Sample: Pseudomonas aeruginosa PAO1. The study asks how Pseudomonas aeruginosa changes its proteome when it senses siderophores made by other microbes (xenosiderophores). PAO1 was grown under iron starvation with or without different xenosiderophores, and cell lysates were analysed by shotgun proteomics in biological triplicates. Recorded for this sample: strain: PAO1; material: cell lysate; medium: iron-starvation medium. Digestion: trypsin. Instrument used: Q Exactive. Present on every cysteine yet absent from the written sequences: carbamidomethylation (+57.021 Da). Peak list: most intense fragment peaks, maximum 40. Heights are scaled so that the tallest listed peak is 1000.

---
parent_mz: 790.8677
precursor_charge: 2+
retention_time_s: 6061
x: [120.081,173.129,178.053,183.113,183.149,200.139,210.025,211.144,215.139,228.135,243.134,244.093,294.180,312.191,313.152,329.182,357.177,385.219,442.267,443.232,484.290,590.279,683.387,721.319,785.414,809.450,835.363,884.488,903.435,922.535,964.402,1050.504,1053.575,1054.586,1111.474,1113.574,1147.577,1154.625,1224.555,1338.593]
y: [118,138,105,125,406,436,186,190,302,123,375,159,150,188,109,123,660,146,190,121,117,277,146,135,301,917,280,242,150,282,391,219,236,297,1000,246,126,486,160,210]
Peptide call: LENIFENMGQEEK, probability 0.99
Monoisotopic mass: 1579.7188 Da | Intensity explained: 38% | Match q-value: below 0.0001 | Protein: Translation initiation factor IF-2 (infB, Q9HV55) | Residues the ladder does not order: L1-E2, G9-K13
Annotated peaks:
590.279,y5
721.319,y6
835.363,y7
964.402,y8
1111.474,y9
1224.555,y10
1338.593,y11
243.134,b2
357.177,b3
215.139,a2
329.182,a3
120.081,immonium F